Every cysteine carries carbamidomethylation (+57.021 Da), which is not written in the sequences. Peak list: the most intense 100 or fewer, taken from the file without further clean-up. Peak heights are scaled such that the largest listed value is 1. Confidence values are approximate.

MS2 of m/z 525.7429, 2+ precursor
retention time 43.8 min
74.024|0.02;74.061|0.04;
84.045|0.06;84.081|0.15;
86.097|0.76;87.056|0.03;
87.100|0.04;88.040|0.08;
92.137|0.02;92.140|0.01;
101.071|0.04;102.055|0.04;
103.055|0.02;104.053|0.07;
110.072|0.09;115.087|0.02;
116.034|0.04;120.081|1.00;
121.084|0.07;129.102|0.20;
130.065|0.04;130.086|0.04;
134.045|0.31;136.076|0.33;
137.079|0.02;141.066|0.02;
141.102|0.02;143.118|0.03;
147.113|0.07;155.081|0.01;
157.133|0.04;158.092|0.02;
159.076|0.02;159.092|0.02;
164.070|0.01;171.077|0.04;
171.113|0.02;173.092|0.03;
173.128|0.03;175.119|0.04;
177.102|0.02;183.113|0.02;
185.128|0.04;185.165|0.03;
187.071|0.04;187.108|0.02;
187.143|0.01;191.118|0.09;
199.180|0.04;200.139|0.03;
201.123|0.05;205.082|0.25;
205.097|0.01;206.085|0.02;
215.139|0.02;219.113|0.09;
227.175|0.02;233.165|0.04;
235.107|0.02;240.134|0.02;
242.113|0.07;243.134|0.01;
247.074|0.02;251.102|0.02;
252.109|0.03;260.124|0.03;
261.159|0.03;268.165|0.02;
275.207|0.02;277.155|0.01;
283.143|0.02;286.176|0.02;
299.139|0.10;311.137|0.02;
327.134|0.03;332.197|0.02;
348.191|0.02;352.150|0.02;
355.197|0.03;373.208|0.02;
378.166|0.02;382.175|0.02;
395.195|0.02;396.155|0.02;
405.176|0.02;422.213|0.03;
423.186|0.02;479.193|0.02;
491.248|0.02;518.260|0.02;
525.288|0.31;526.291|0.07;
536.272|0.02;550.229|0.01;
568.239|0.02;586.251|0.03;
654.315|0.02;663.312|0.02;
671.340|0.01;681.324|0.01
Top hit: YYSTALFAD
Match confidence: 0.99
PTMs: none
Bonds covered: 6 of 8
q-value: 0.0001
Protein: cysteine synthase (cysK, C7GAZ8)
Species: Roseburia intestinalis
Order not fixed by the main ion series: S3-T4
Peak labels:
ion	m/z
y1	134.045
y2	205.082
y3	352.150
y5	536.272
b2	327.134
b5	586.251
y1-18	116.034
y2-18	187.071
y5-18	518.260
b3-18	396.155
b5-18	568.239
b6-18	681.324
a2	299.139
TA-18 internal	155.081
AL-28 internal	157.133
TA internal	173.092
AL internal	185.128
FA-28 internal	191.118
FA internal	219.113
LF-28 internal	233.165
STA-18 internal	242.113
YS internal	251.102
STA internal	260.124
LF internal	261.159
TAL-18 internal	268.165
TAL internal	286.176
ALF internal	332.197
STAL internal	373.208
YSTA internal	423.186
imm T	74.061
imm L/I	86.097
imm D	88.040
imm F	120.081
imm Y	136.076
imm L/I 13C	87.100
imm F 13C	121.084
imm Y 13C	137.079
y2 13C	206.085

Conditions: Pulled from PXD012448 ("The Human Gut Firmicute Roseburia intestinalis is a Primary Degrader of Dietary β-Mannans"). Sample source (organism): Roseburia intestinalis L1-82. Experimental condition: strain: L1-82; genome: PRJNA30005; medium: YCFA with 0.5% glucose; time: mid-exponential phase. The protein sample was treated with trypsin for digestion. The instrument was Q Exactive, and the fragmentation method was HCD.